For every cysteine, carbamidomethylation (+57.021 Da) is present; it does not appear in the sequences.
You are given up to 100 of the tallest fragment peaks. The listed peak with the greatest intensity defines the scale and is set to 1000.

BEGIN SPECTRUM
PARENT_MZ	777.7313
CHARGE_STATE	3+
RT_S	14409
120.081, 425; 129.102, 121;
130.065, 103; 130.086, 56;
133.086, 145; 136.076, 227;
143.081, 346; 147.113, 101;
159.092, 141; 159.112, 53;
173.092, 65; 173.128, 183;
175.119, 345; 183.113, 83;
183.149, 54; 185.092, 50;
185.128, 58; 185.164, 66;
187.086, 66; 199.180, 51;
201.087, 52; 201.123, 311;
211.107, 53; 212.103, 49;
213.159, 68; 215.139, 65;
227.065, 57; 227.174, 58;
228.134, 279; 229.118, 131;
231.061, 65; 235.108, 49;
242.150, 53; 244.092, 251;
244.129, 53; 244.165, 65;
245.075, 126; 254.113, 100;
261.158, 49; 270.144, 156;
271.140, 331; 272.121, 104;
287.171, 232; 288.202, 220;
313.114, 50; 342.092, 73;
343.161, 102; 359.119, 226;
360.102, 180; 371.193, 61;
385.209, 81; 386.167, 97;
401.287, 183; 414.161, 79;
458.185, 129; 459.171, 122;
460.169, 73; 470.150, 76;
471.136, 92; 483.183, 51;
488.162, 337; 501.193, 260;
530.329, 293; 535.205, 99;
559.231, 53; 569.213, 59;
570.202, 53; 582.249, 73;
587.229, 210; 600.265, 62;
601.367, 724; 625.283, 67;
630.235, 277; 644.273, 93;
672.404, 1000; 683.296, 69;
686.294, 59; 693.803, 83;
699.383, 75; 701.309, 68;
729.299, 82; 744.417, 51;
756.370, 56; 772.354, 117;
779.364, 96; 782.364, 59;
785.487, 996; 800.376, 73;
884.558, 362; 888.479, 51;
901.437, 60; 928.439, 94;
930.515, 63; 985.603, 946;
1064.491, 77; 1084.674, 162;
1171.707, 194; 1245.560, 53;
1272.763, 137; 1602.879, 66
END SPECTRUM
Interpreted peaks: 143.081 = b1, 173.092 = int AE-CO, 173.128 = int VT-CO, 175.119 = y1, 183.113 = int VT-H2O, 185.128 = int LA, 185.164 = int VL-CO, 199.180 = int LL-CO, 201.087 = int AE, 201.123 = int VT, 211.107 = int EV-H2O, 213.159 = int VL, 227.065 = int DE-H2O, 227.174 = int LL, 229.118 = int EV, 231.061 = int DD, 244.092 = int QD, 245.075 = int DE, 254.113 = b2-NH3, 271.140 = b2, 288.202 = y2, 342.092 = int DDE-H2O, 359.119 = int QDD, 360.102 = int DDE, 385.209 = int LAAE, 386.167 = b3, 401.287 = y3, 459.171 = int DDEV, 483.183 = b4-H2O, 488.162 = int QDDE, 501.193 = b4, 530.329 = y4, 601.367 = y5, 630.235 = b5, 672.404 = y6, 701.309 = a6, 729.299 = b6, 785.487 = y7, 884.558 = y8, 985.603 = y9, 1084.674 = y10, 1171.707 = y11, 1272.763 = y12, 1602.879 = y16
Shortlist:
  [Carbamyl]-VQDDEVGDGTTSVTVLAAELLR (confidence 0.75)
  anything else (confidence 0.25)
Precursor neutral mass: 2330.172 Da

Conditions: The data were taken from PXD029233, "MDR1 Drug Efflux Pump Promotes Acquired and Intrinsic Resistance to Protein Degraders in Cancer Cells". The sample derives from Homo sapiens. Digestion: trypsin. Fragment ions were generated by HCD.